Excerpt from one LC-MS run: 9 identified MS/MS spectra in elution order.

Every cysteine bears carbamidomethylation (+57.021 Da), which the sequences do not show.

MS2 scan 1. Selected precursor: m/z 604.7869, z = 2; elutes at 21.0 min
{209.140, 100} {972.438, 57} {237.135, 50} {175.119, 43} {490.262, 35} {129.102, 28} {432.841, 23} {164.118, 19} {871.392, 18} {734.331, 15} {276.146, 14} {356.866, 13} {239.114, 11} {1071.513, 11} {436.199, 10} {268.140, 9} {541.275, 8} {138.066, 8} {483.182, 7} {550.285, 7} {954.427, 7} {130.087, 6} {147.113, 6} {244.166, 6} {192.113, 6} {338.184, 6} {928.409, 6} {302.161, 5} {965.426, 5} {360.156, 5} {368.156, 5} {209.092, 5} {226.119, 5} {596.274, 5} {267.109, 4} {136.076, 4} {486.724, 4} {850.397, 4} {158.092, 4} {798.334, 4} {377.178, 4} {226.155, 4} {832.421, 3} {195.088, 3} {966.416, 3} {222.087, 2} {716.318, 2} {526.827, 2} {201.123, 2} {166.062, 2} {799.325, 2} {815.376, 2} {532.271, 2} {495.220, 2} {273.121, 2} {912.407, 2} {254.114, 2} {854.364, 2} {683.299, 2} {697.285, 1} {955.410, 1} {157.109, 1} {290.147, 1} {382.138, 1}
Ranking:
  HVTHEDLSDR | firm, 99%
Calculated mass: 1207.5582 Da
Identified fragments:
{209.140, 100}(a2) {972.438, 57}(y8) {237.135, 50}(b2) {175.119, 43}(y1) {490.262, 35}(y4) {129.102, 28}(?) {432.841, 23}(?) {164.118, 19}(?) {871.392, 18}(y7) {734.331, 15}(y6) {276.146, 14}(?) {356.866, 13}(?) {239.114, 11}(TH internal) {1071.513, 11}(y9) {436.199, 10}(y7²⁺) {268.140, 9}(?) {541.275, 8}(?) {138.066, 8}(?) {483.182, 7}(THED internal) {550.285, 7}(?) {954.427, 7}(y8-H2O) {130.087, 6}(?) {147.113, 6}(?) {244.166, 6}(?) {192.113, 6}(?) {338.184, 6}(b3) {928.409, 6}(?) {302.161, 5}(?) {965.426, 5}(?) {360.156, 5}(b6²⁺) {368.156, 5}(THE internal) {209.092, 5}(?) {226.119, 5}(?) {596.274, 5}(parent-NH3²⁺) {267.109, 4}(HE internal) {136.076, 4}(?) {486.724, 4}(y8²⁺) {850.397, 4}(?) {158.092, 4}(y1-NH3) {798.334, 4}(?) {377.178, 4}(y3) {226.155, 4}(?) {832.421, 3}(?) {195.088, 3}(?) {966.416, 3}(?) {222.087, 2}(?) {716.318, 2}(y6-H2O) {526.827, 2}(?) {201.123, 2}(VT internal) {166.062, 2}(?) {799.325, 2}(?) {815.376, 2}(?) {532.271, 2}(?) {495.220, 2}(HEDL internal) {273.121, 2}(y2-NH3) {912.407, 2}(?) {254.114, 2}(?) {854.364, 2}(y7-NH3) {683.299, 2}(?) {697.285, 1}(?) {955.410, 1}(y8-NH3) {157.109, 1}(y1-H2O) {290.147, 1}(y2) {382.138, 1}(HED internal)

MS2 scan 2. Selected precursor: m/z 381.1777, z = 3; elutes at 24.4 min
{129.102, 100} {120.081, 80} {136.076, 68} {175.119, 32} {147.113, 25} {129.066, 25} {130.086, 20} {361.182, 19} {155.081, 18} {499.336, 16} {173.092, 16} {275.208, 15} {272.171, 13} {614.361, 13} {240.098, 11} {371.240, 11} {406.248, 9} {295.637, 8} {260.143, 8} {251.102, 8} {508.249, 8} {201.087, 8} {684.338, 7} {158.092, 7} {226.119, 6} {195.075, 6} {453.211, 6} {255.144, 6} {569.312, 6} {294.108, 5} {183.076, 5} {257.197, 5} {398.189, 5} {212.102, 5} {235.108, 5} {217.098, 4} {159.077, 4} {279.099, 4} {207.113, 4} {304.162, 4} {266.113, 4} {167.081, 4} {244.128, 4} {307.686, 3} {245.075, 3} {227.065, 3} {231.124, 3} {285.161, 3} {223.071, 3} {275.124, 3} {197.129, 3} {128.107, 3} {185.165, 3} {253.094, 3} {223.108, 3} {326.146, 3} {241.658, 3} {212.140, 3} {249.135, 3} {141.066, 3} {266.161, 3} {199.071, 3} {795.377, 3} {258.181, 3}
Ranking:
  EQAEDYMKK | firm, 99%
Calculated mass: 1140.5121 Da
Identified fragments:
{129.102, 100}(y1-H2O) {120.081, 80}(?) {136.076, 68}(imm(Y)) {175.119, 32}(?) {147.113, 25}(y1) {129.066, 25}(?) {130.086, 20}(y1-NH3) {361.182, 19}(?) {155.081, 18}(?) {499.336, 16}(?) {173.092, 16}(?) {275.208, 15}(y2) {272.171, 13}(?) {614.361, 13}(?) {240.098, 11}(b2-H2O) {371.240, 11}(?) {406.248, 9}(y3) {295.637, 8}(?) {260.143, 8}(?) {251.102, 8}(?) {508.249, 8}(?) {201.087, 8}(?) {684.338, 7}(y5) {158.092, 7}(?) {226.119, 6}(?) {195.075, 6}(?) {453.211, 6}(?) {255.144, 6}(?) {569.312, 6}(y4) {294.108, 5}(?) {183.076, 5}(?) {257.197, 5}(y2-H2O) {398.189, 5}(y6-H2O²⁺) {212.102, 5}(?) {235.108, 5}(?) {217.098, 4}(?) {159.077, 4}(?) {279.099, 4}(?) {207.113, 4}(?) {304.162, 4}(?) {266.113, 4}(?) {167.081, 4}(?) {244.128, 4}(?) {307.686, 3}(?) {245.075, 3}(?) {227.065, 3}(?) {231.124, 3}(?) {285.161, 3}(y4²⁺) {223.071, 3}(?) {275.124, 3}(?) {197.129, 3}(?) {128.107, 3}(?) {185.165, 3}(?) {253.094, 3}(?) {223.108, 3}(?) {326.146, 3}(?) {241.658, 3}(?) {212.140, 3}(?) {249.135, 3}(?) {141.066, 3}(?) {266.161, 3}(?) {199.071, 3}(?) {795.377, 3}(y6-H2O) {258.181, 3}(y2-NH3)

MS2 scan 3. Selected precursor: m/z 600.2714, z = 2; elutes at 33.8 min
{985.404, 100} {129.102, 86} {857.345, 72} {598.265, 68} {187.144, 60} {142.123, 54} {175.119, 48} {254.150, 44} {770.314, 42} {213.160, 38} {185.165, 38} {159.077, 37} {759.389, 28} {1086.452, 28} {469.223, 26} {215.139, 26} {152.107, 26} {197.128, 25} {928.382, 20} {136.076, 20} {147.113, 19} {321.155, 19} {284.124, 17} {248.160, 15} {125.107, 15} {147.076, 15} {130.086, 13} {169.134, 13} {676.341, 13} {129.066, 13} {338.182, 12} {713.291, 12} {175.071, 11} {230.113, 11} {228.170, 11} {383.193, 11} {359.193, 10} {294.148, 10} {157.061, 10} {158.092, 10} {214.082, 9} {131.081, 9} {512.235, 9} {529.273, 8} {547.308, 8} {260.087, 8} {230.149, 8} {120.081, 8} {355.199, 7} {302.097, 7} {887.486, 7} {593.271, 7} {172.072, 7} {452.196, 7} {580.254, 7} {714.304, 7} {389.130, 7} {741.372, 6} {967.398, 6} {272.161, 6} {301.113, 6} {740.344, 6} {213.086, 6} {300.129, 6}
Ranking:
  LTGASGDEMYR | firm, 99%
Calculated mass: 1198.5288 Da
Identified fragments:
{985.404, 100}(y9) {129.102, 86}(?) {857.345, 72}(y7) {598.265, 68}(y4) {187.144, 60}(a2) {142.123, 54}(?) {175.119, 48}(y1) {254.150, 44}(b3-H2O) {770.314, 42}(y6) {213.160, 38}(?) {185.165, 38}(?) {159.077, 37}(TG internal) {759.389, 28}(?) {1086.452, 28}(y10) {469.223, 26}(y3) {215.139, 26}(b2) {152.107, 26}(?) {197.128, 25}(b2-H2O) {928.382, 20}(y8) {136.076, 20}(imm(Y)) {147.113, 19}(?) {321.155, 19}(y2-NH3) {284.124, 17}(?) {248.160, 15}(?) {125.107, 15}(?) {147.076, 15}(?) {130.086, 13}(?) {169.134, 13}(?) {676.341, 13}(?) {129.066, 13}(GA internal) {338.182, 12}(y2) {713.291, 12}(y5) {175.071, 11}(?) {230.113, 11}(TGA internal) {228.170, 11}(?) {383.193, 11}(?) {359.193, 10}(?) {294.148, 10}(?) {157.061, 10}(?) {158.092, 10}(y1-NH3) {214.082, 9}(?) {131.081, 9}(TG-CO internal) {512.235, 9}(?) {529.273, 8}(?) {547.308, 8}(?) {260.087, 8}(SGD internal) {230.149, 8}(?) {120.081, 8}(?) {355.199, 7}(?) {302.097, 7}(GDE internal) {887.486, 7}(?) {593.271, 7}(?) {172.072, 7}(?) {452.196, 7}(y3-NH3) {580.254, 7}(y4-H2O) {714.304, 7}(?) {389.130, 7}(SGDE internal) {741.372, 6}(?) {967.398, 6}(y9-H2O) {272.161, 6}(b3) {301.113, 6}(?) {740.344, 6}(?) {213.086, 6}(?) {300.129, 6}(?)

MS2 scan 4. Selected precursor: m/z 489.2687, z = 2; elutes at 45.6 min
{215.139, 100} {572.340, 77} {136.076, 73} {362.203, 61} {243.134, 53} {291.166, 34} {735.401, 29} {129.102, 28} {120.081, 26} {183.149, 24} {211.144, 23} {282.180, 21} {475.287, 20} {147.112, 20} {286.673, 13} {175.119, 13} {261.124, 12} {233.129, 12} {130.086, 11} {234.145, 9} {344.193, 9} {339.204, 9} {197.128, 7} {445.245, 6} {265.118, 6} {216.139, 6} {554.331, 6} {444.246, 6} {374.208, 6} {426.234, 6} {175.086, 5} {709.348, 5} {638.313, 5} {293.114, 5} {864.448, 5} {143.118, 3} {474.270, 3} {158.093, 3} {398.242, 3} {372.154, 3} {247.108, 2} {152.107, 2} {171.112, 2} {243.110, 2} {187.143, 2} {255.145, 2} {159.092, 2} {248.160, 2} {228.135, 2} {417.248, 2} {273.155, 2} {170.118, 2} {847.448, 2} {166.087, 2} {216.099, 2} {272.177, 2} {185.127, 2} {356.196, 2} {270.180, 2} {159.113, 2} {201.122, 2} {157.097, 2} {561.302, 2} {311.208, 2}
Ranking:
  LEYPLAGSK | firm, 99%
Calculated mass: 976.5229 Da
Identified fragments:
{215.139, 100}(a2) {572.340, 77}(y6) {136.076, 73}(imm(Y)) {362.203, 61}(y4) {243.134, 53}(b2) {291.166, 34}(y3) {735.401, 29}(y7) {129.102, 28}(y1-H2O) {120.081, 26}(?) {183.149, 24}(PL-CO internal) {211.144, 23}(PL internal) {282.180, 21}(PLA internal) {475.287, 20}(y5) {147.112, 20}(y1) {286.673, 13}(y6²⁺) {175.119, 13}(?) {261.124, 12}(YP internal) {233.129, 12}(YP-CO internal) {130.086, 11}(y1-NH3) {234.145, 9}(y2) {344.193, 9}(y4-H2O) {339.204, 9}(PLAG internal) {197.128, 7}(?) {445.245, 6}(YPLA internal) {265.118, 6}(EY-CO internal) {216.139, 6}(?) {554.331, 6}(y6-H2O) {444.246, 6}(?) {374.208, 6}(YPL internal) {426.234, 6}(PLAGS internal) {175.086, 5}(?) {709.348, 5}(?) {638.313, 5}(?) {293.114, 5}(EY internal) {864.448, 5}(y8) {143.118, 3}(?) {474.270, 3}(?) {158.093, 3}(?) {398.242, 3}(?) {372.154, 3}(?) {247.108, 2}(?) {152.107, 2}(?) {171.112, 2}(?) {243.110, 2}(?) {187.143, 2}(?) {255.145, 2}(?) {159.092, 2}(?) {248.160, 2}(?) {228.135, 2}(?) {417.248, 2}(?) {273.155, 2}(y3-H2O) {170.118, 2}(?) {847.448, 2}(?) {166.087, 2}(?) {216.099, 2}(AGS internal) {272.177, 2}(?) {185.127, 2}(LA internal) {356.196, 2}(?) {270.180, 2}(?) {159.113, 2}(?) {201.122, 2}(?) {157.097, 2}(?) {561.302, 2}(?) {311.208, 2}(?)

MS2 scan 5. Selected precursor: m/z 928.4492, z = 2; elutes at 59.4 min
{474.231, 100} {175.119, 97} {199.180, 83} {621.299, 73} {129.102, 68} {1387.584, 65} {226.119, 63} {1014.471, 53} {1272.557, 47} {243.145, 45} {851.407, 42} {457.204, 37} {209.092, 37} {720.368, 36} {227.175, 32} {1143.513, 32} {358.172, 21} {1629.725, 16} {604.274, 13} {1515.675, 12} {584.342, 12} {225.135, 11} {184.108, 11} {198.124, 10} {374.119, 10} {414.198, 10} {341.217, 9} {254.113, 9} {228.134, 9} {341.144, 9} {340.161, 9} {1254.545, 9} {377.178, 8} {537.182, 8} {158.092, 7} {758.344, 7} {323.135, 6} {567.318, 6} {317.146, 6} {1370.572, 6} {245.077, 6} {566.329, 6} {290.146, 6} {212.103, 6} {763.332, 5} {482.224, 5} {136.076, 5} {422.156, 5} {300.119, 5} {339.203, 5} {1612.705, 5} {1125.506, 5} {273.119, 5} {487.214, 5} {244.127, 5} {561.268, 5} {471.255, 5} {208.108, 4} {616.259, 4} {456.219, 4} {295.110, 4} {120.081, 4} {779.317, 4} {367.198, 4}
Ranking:
  LINKDEEYMVFPSDR | firm, 99%
Calculated mass: 1854.8822 Da
Identified fragments:
{474.231, 100}(y4) {175.119, 97}(y1) {199.180, 83}(a2) {621.299, 73}(y5) {129.102, 68}(?) {1387.584, 65}(y11) {226.119, 63}(?) {1014.471, 53}(y8) {1272.557, 47}(y10) {243.145, 45}(NK internal) {851.407, 42}(y7) {457.204, 37}(y4-NH3) {209.092, 37}(?) {720.368, 36}(y6) {227.175, 32}(b2) {1143.513, 32}(y9) {358.172, 21}(NKD internal) {1629.725, 16}(y13) {604.274, 13}(y5-NH3) {1515.675, 12}(y12) {584.342, 12}(b5) {225.135, 11}(?) {184.108, 11}(?) {198.124, 10}(?) {374.119, 10}(DEE internal) {414.198, 10}(?) {341.217, 9}(b3) {254.113, 9}(?) {228.134, 9}(IN internal) {341.144, 9}(?) {340.161, 9}(?) {1254.545, 9}(y10-H2O) {377.178, 8}(y3) {537.182, 8}(DEEY internal) {158.092, 7}(y1-NH3) {758.344, 7}(y12²⁺) {323.135, 6}(?) {567.318, 6}(b5-NH3) {317.146, 6}(?) {1370.572, 6}(?) {245.077, 6}(DE internal) {566.329, 6}(b5-H2O) {290.146, 6}(y2) {212.103, 6}(?) {763.332, 5}(?) {482.224, 5}(?) {136.076, 5}(imm(Y)) {422.156, 5}(EEY internal) {300.119, 5}(PSD internal) {339.203, 5}(?) {1612.705, 5}(y13-NH3) {1125.506, 5}(y9-H2O) {273.119, 5}(y2-NH3) {487.214, 5}(NKDE internal) {244.127, 5}(?) {561.268, 5}(?) {471.255, 5}(INKD internal) {208.108, 4}(?) {616.259, 4}(?) {456.219, 4}(y4-H2O) {295.110, 4}(YM internal) {120.081, 4}(imm(F)) {779.317, 4}(?) {367.198, 4}(?)

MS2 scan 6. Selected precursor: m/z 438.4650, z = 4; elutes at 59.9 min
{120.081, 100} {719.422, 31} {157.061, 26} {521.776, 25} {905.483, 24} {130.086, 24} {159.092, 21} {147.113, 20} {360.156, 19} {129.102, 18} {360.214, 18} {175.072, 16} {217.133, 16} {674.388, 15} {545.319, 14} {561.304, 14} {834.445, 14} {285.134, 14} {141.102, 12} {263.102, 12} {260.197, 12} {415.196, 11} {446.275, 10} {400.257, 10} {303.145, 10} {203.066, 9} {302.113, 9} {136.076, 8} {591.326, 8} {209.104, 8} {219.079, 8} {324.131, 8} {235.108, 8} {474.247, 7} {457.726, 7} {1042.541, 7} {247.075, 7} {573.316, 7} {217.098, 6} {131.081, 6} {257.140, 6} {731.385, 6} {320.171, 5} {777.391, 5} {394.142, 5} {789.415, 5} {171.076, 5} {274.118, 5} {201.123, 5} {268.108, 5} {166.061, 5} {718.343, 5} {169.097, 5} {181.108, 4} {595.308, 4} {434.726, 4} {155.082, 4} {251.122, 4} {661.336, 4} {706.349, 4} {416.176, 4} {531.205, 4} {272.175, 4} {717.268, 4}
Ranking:
  APFDMFHADYRPGVK | firm, 99%
Calculated mass: 1749.8297 Da
Identified fragments:
{120.081, 100}(imm(F)) {719.422, 31}(y6) {157.061, 26}(?) {521.776, 25}(y9²⁺) {905.483, 24}(y8) {130.086, 24}(y1-NH3) {159.092, 21}(?) {147.113, 20}(y1) {360.156, 19}(PFD internal) {129.102, 18}(y1-H2O) {360.214, 18}(y6²⁺) {175.072, 16}(?) {217.133, 16}(?) {674.388, 15}(?) {545.319, 14}(?) {561.304, 14}(?) {834.445, 14}(y7) {285.134, 14}(FH internal) {141.102, 12}(a2) {263.102, 12}(FD internal) {260.197, 12}(?) {415.196, 11}(?) {446.275, 10}(?) {400.257, 10}(y4) {303.145, 10}(?) {203.066, 9}(?) {302.113, 9}(?) {136.076, 8}(imm(Y)) {591.326, 8}(?) {209.104, 8}(HA internal) {219.079, 8}(DM-CO internal) {324.131, 8}(HAD internal) {235.108, 8}(FD-CO internal) {474.247, 7}(YRPG internal) {457.726, 7}(?) {1042.541, 7}(y9) {247.075, 7}(DM internal) {573.316, 7}(?) {217.098, 6}(?) {131.081, 6}(?) {257.140, 6}(FH-CO internal) {731.385, 6}(?) {320.171, 5}(YR internal) {777.391, 5}(?) {394.142, 5}(FDM internal) {789.415, 5}(?) {171.076, 5}(?) {274.118, 5}(?) {201.123, 5}(?) {268.108, 5}(?) {166.061, 5}(?) {718.343, 5}(y12²⁺) {169.097, 5}(b2) {181.108, 4}(HA-CO internal) {595.308, 4}(y10²⁺) {434.726, 4}(?) {155.082, 4}(PG internal) {251.122, 4}(?) {661.336, 4}(?) {706.349, 4}(?) {416.176, 4}(MFH internal) {531.205, 4}(DMFH internal) {272.175, 4}(?) {717.268, 4}(?)

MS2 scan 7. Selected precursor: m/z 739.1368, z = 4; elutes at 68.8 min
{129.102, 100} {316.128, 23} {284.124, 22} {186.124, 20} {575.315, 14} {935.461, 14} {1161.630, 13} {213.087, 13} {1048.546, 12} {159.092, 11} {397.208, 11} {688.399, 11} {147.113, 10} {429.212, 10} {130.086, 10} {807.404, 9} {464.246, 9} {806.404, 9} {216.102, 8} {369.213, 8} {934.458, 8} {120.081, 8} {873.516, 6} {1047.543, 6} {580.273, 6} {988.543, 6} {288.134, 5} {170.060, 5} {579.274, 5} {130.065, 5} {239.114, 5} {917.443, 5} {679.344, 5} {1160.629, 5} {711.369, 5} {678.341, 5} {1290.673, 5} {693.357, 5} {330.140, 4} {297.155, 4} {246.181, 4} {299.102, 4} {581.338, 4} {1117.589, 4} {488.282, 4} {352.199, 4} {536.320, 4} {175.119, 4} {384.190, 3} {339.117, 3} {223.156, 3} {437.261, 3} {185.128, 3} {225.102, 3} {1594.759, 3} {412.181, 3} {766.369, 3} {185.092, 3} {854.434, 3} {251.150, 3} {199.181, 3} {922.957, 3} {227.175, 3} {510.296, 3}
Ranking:
  EGKPDAIIALTHIDSFQEDGKISGNAVK | good, 90%
Calculated mass: 2952.5193 Da
Identified fragments:
{129.102, 100}(y1-H2O) {316.128, 23}(?) {284.124, 22}(PDA internal) {186.124, 20}(?) {575.315, 14}(y6) {935.461, 14}(?) {1161.630, 13}(?) {213.087, 13}(?) {1048.546, 12}(?) {159.092, 11}(?) {397.208, 11}(PDAI internal) {688.399, 11}(y7) {147.113, 10}(y1) {429.212, 10}(?) {130.086, 10}(y1-NH3) {807.404, 9}(?) {464.246, 9}(?) {806.404, 9}(?) {216.102, 8}(?) {369.213, 8}(?) {934.458, 8}(?) {120.081, 8}(imm(F)) {873.516, 6}(y9) {1047.543, 6}(?) {580.273, 6}(b6-H2O) {988.543, 6}(y10) {288.134, 5}(?) {170.060, 5}(?) {579.274, 5}(?) {130.065, 5}(?) {239.114, 5}(?) {917.443, 5}(?) {679.344, 5}(?) {1160.629, 5}(?) {711.369, 5}(b7) {678.341, 5}(?) {1290.673, 5}(?) {693.357, 5}(b7-H2O) {330.140, 4}(SGNA internal) {297.155, 4}(b3-H2O) {246.181, 4}(y2) {299.102, 4}(?) {581.338, 4}(?) {1117.589, 4}(y11) {488.282, 4}(y5) {352.199, 4}(LTH internal) {536.320, 4}(?) {175.119, 4}(?) {384.190, 3}(?) {339.117, 3}(?) {223.156, 3}(?) {437.261, 3}(y9²⁺) {185.128, 3}(?) {225.102, 3}(?) {1594.759, 3}(y15) {412.181, 3}(?) {766.369, 3}(?) {185.092, 3}(?) {854.434, 3}(y16²⁺) {251.150, 3}(?) {199.181, 3}(?) {922.957, 3}(y17²⁺) {227.175, 3}(?) {510.296, 3}(PDAII internal)

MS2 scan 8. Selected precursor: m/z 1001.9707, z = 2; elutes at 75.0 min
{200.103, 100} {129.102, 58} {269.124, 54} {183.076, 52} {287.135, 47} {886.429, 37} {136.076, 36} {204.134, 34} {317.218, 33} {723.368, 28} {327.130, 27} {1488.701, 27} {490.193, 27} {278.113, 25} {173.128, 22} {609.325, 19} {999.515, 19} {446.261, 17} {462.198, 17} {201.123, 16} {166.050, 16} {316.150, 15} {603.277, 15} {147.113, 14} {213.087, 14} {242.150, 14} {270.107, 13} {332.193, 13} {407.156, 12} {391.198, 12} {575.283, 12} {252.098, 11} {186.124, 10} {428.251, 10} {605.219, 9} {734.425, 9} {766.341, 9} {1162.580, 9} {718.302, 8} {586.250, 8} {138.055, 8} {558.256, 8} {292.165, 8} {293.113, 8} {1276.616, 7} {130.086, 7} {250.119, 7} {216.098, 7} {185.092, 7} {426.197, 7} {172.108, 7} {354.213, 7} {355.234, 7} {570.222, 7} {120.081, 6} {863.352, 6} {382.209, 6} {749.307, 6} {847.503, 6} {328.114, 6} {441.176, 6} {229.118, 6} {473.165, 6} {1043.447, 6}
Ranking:
  AQSLDPDNYLYNYELGK | firm, 99%
Calculated mass: 2001.9320 Da
Identified fragments:
{200.103, 100}(b2) {129.102, 58}(y1-H2O) {269.124, 54}(b3-H2O) {183.076, 52}(b2-NH3) {287.135, 47}(b3) {886.429, 37}(y7) {136.076, 36}(imm(Y)) {204.134, 34}(y2) {317.218, 33}(y3) {723.368, 28}(y6) {327.130, 27}(PDN internal) {1488.701, 27}(y12) {490.193, 27}(PDNY internal) {278.113, 25}(NY internal) {173.128, 22}(SL-CO internal) {609.325, 19}(y5) {999.515, 19}(y8) {446.261, 17}(y4) {462.198, 17}(?) {201.123, 16}(SL internal) {166.050, 16}(?) {316.150, 15}(SLD internal) {603.277, 15}(PDNYL internal) {147.113, 14}(y1) {213.087, 14}(DP internal) {242.150, 14}(?) {270.107, 13}(b3-NH3) {332.193, 13}(?) {407.156, 12}(NYE internal) {391.198, 12}(NYL internal) {575.283, 12}(?) {252.098, 11}(?) {186.124, 10}(y2-H2O) {428.251, 10}(y4-H2O) {605.219, 9}(?) {734.425, 9}(?) {766.341, 9}(PDNYLY internal) {1162.580, 9}(y9) {718.302, 8}(?) {586.250, 8}(?) {138.055, 8}(?) {558.256, 8}(?) {292.165, 8}(?) {293.113, 8}(YE internal) {1276.616, 7}(y10) {130.086, 7}(y1-NH3) {250.119, 7}(NY-CO internal) {216.098, 7}(QS internal) {185.092, 7}(DP-CO internal) {426.197, 7}(?) {172.108, 7}(a2) {354.213, 7}(?) {355.234, 7}(?) {570.222, 7}(YNYE internal) {120.081, 6}(?) {863.352, 6}(?) {382.209, 6}(b4-H2O) {749.307, 6}(?) {847.503, 6}(?) {328.114, 6}(DPD internal) {441.176, 6}(YNY internal) {229.118, 6}(LD internal) {473.165, 6}(?) {1043.447, 6}(?)

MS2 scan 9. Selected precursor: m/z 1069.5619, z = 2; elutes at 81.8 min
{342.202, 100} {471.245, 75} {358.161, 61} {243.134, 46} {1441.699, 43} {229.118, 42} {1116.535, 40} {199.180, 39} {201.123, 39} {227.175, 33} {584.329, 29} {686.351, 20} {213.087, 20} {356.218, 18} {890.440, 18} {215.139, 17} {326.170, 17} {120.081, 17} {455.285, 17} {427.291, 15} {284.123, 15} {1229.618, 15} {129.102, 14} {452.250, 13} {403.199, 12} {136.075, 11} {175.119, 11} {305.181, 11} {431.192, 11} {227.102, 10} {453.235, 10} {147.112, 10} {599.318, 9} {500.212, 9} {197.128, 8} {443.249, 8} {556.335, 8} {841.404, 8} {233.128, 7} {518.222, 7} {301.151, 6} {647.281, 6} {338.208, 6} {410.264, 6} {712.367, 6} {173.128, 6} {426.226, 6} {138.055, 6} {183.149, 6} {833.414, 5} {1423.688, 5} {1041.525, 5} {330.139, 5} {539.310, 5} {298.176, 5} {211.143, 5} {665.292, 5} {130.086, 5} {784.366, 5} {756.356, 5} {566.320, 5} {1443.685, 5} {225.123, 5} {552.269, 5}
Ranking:
  IIDIEIPDLPEGFSFFSAK | firm, 99%
Calculated mass: 2137.0983 Da
Identified fragments:
{342.202, 100}(b3) {471.245, 75}(IDIE internal) {358.161, 61}(DIE internal) {243.134, 46}(IE internal) {1441.699, 43}(y13) {229.118, 42}(ID internal) {1116.535, 40}(y10) {199.180, 39}(a2) {201.123, 39}(y2-NH3) {227.175, 33}(b2) {584.329, 29}(b5) {686.351, 20}(y6) {213.087, 20}(PD internal) {356.218, 18}(IEI internal) {890.440, 18}(y8) {215.139, 17}(IE-CO internal) {326.170, 17}(IPD internal) {120.081, 17}(imm(F)) {455.285, 17}(b4) {427.291, 15}(a4) {284.123, 15}(PEG internal) {1229.618, 15}(y11) {129.102, 14}(y1-H2O) {452.250, 13}(y4) {403.199, 12}(?) {136.075, 11}(?) {175.119, 11}(?) {305.181, 11}(y3) {431.192, 11}(PEGF internal) {227.102, 10}(PE internal) {453.235, 10}(?) {147.112, 10}(y1) {599.318, 9}(y5) {500.212, 9}(?) {197.128, 8}(?) {443.249, 8}(?) {556.335, 8}(a5) {841.404, 8}(?) {233.128, 7}(?) {518.222, 7}(PEGFS internal) {301.151, 6}(?) {647.281, 6}(?) {338.208, 6}(IEI-H2O internal) {410.264, 6}(?) {712.367, 6}(?) {173.128, 6}(?) {426.226, 6}(?) {138.055, 6}(?) {183.149, 6}(IP-CO internal) {833.414, 5}(y7) {1423.688, 5}(y13-H2O) {1041.525, 5}(?) {330.139, 5}(?) {539.310, 5}(?) {298.176, 5}(?) {211.143, 5}(IP internal) {665.292, 5}(PEGFSF internal) {130.086, 5}(y1-NH3) {784.366, 5}(?) {756.356, 5}(?) {566.320, 5}(b5-H2O) {1443.685, 5}(?) {225.123, 5}(IE-H2O internal) {552.269, 5}(PDLPE internal)

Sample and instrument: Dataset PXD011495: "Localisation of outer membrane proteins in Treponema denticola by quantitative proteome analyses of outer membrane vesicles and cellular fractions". Sample source (organism): Treponema denticola ATCC 35405. Label-free proteomics of Treponema denticola outer membrane vesicles and cellular fractions to localise outer membrane proteins and lipoproteins. Whole cell samples are compared with other fractions across replicates. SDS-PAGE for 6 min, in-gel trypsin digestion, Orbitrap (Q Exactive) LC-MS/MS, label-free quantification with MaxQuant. Recorded for this sample: strain: ATCC 35405. Proteins were subjected to digestion with trypsin. Mass spectrometer used: Q Exactive.